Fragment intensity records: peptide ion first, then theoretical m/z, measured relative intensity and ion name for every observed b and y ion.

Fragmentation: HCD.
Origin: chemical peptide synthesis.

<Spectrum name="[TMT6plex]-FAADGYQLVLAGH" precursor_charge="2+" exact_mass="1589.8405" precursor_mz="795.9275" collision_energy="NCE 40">
<mass>156.077 213.098 284.135 377.239 397.219 448.276 496.288 519.313 634.340 691.361 854.425 982.483 1095.567 1194.636 1307.720</mass>
<h>100 64 27 18 11 20 2 14 44 66 39 55 19 7 2</h>
<annotation>"y1" "y2" "y3" "b1" "y4" "b2" "y5" "b3" "b4" "b5" "b6" "b7" "b8" "b9" "b10"</annotation>
</Spectrum>

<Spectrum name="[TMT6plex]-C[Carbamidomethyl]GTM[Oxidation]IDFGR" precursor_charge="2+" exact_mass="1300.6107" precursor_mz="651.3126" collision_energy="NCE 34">
<mass>175.119 232.140 379.209 390.201 447.222 494.236 548.270 607.320 695.305 808.389 923.416</mass>
<h>16 2 100 8 2 2 6 3 3 2 10</h>
<annotation>"y1" "y2" "y3" "b1" "b2" "y4" "b3" "y5" "b4" "b5" "b6"</annotation>
</Spectrum>

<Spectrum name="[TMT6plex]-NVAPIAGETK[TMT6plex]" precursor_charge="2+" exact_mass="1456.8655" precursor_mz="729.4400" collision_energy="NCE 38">
<mass>344.213 376.276 443.282 477.323 514.319 606.366 611.371 663.387 724.456 734.425 795.493 847.509 852.514 944.561 981.557 1015.599 1114.667</mass>
<h>71 61 82 28 100 9 9 33 14 34 11 6 4 82 7 31 7</h>
<annotation>"b1" "y1" "b2" "y2" "b3" "y3" "b4" "y4" "b5" "y5" "b6" "y6" "b7" "y7" "b8" "y8" "y9"</annotation>
</Spectrum>

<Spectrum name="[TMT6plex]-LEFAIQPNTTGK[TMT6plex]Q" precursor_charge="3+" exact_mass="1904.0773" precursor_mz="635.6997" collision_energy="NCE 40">
<mass>147.076 331.705 343.254 472.297 487.777 504.334 561.356 619.365 662.403 690.402 763.451 803.486 877.494 931.545 974.547</mass>
<h>10 3 13 32 1 10 29 53 33 100 13 29 6 11 17</h>
<annotation>"y1" "y4^2" "b1" "b2" "y7^2" "y2" "y3" "b3" "y4" "b4" "y5" "b5" "y6" "b6" "y7"</annotation>
</Spectrum>

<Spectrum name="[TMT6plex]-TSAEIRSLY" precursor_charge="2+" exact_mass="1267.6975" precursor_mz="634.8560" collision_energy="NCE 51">
<mass>182.081 295.165 331.218 418.250 444.261 489.287 538.298 618.330 651.382 731.414 851.462 938.494</mass>
<h>9 3 25 54 4 68 5 100 11 9 2 2</h>
<annotation>"y1" "y2" "b1" "b2" "b6^2" "b3" "y4" "b4" "y5" "b5" "y7" "y8"</annotation>
</Spectrum>

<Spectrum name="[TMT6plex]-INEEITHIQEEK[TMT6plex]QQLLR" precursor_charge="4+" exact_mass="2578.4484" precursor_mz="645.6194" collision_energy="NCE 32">
<mass>175.119 288.203 343.254 401.287 457.297 507.835 529.346 533.790 550.988 572.356 584.670 586.340 590.332 622.365 636.877 654.361 657.404 665.379 684.377 700.907 715.382 718.883 727.063 746.408 757.449 764.758 783.404 802.453 825.978 828.466 876.502 929.514 933.044 997.565 1014.662 1066.573 1119.108 1143.705 1272.747 1400.806 1513.890</mass>
<h>22 3 9 3 12 10 3 22 26 14 9 36 7 3 24 5 4 2 5 94 85 3 7 3 100 4 1 3 38 36 27 48 5 2 1 3 1 2 2 3 1</h>
<annotation>"y1" "y2" "b1" "y3" "b2" "y6^2" "y4" "b7^2" "y11^3" "y7^2" "y12^3" "b3" "b8^2" "y13^3" "y8^2" "b9^2" "y5" "y14^3" "b13^3" "y9^2" "b4" "b10^2" "b14^3" "y16^3" "y10^2" "b15^3" "b11^2" "b16^3" "y11^2" "b5" "y12^2" "b6" "y13^2" "y14^2" "y6" "b7" "y16^2" "y7" "y8" "y9" "y10"</annotation>
</Spectrum>

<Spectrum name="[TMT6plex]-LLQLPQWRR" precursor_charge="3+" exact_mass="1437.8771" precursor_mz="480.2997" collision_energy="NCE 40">
<mass>175.119 259.153 323.183 331.220 343.254 371.709 428.251 456.338 492.280 517.299 548.822 584.397 632.890 645.358 697.481 742.411 855.495 922.592 983.553 1096.637</mass>
<h>57 3 1 3 68 19 4 100 3 5 12 95 4 3 16 21 3 3 2 1</h>
<annotation>"y1" "y3^2" "y4^2" "y2" "b1" "y5^2" "y6^2" "b2" "y7^2" "y3" "y8^2" "b3" "b8^2" "y4" "b4" "y5" "y6" "b6" "y7" "y8"</annotation>
</Spectrum>

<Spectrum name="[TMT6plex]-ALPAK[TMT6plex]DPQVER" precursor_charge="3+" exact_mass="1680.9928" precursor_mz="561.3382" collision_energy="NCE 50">
<mass>175.119 301.207 304.162 403.230 414.291 470.323 511.344 527.837 531.289 582.381 628.341 640.392</mass>
<h>72 75 9 5 41 5 3 22 2 5 100 2</h>
<annotation>"y1" "b1" "y2" "y3" "b2" "b5^2" "b3" "b6^2" "y4" "b4" "y5" "b8^2"</annotation>
</Spectrum>

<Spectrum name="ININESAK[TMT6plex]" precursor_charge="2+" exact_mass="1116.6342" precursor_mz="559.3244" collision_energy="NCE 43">
<mass>228.134 376.276 447.313 534.345 663.387 777.430 890.514</mass>
<h>100 68 51 63 29 38 9</h>
<annotation>"b2" "y1" "y2" "y3" "y4" "y5" "y6"</annotation>
</Spectrum>

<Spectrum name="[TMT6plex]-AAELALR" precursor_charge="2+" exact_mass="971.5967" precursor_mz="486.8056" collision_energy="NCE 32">
<mass>175.119 288.203 301.207 372.244 472.324 501.287 601.367 614.371 672.404 685.408 798.492</mass>
<h>89 7 12 7 29 41 3 46 14 100 35</h>
<annotation>"y1" "y2" "b1" "b2" "y4" "b3" "y5" "b4" "y6" "b5" "b6"</annotation>
</Spectrum>

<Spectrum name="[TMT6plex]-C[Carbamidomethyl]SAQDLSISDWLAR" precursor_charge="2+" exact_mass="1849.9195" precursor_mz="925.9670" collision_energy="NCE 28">
<mass>175.119 359.240 390.201 477.233 545.319 548.270 676.329 747.378 791.356 860.462 904.440 947.495 991.472 1060.579 1104.556 1175.605 1303.664 1306.615 1461.733</mass>
<h>21 4 21 8 100 12 12 8 54 4 21 12 8 38 4 4 4 33 4</h>
<annotation>"y1" "y3" "b1" "b2" "y4" "b3" "b4" "y6" "b5" "y7" "b6" "y8" "b7" "y9" "b8" "y10" "y11" "b10" "y13"</annotation>
</Spectrum>

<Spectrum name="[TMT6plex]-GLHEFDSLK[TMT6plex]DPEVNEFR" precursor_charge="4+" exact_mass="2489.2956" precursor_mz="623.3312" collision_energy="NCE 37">
<mass>175.119 269.171 287.192 322.187 333.692 400.276 407.226 445.722 451.230 464.740 495.954 508.256 534.296 537.335 565.273 609.661 664.341 666.377 681.864 738.406 743.427 781.922 793.384 800.940 839.436 890.437 912.970 913.988 928.473 977.491 1005.464 1015.505</mass>
<h>14 100 12 32 86 84 13 4 3 32 5 11 16 40 10 2 14 11 9 5 2 16 4 7 13 50 12 7 2 4 4 1</h>
<annotation>"y1" "b3^2" "b1" "y2" "b4^2" "b2" "b5^2" "y7^2" "y3" "b6^2" "b9^3" "b7^2" "b10^3" "b3" "y4" "b12^3" "y5" "b4" "y9^2" "y10^2" "b9^2" "y11^2" "y6" "b10^2" "y12^2" "y7" "y13^2" "b12^2" "b6" "y14^2" "y8" "b7"</annotation>
</Spectrum>

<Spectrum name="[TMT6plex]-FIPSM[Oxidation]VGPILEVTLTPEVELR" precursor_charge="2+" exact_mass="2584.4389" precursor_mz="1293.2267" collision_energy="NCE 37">
<mass>175.119 288.203 377.239 417.246 490.323 516.314 587.375 674.407 742.409 821.443 843.457 920.511 956.541 977.533 1057.589 1156.657 1187.670 1285.700 1398.784 1429.796 1511.868 1608.921 1665.942 1765.011</mass>
<h>8 13 100 2 72 9 1 9 18 5 8 4 6 4 9 12 2 10 9 1 1 11 17 5</h>
<annotation>"y1" "y2" "b1" "y3" "b2" "y4" "b3" "b4" "y6" "b5" "y7" "b6" "y8" "b7" "y9" "y10" "b9" "y11" "y12" "b11" "y13" "y14" "y15" "y16"</annotation>
</Spectrum>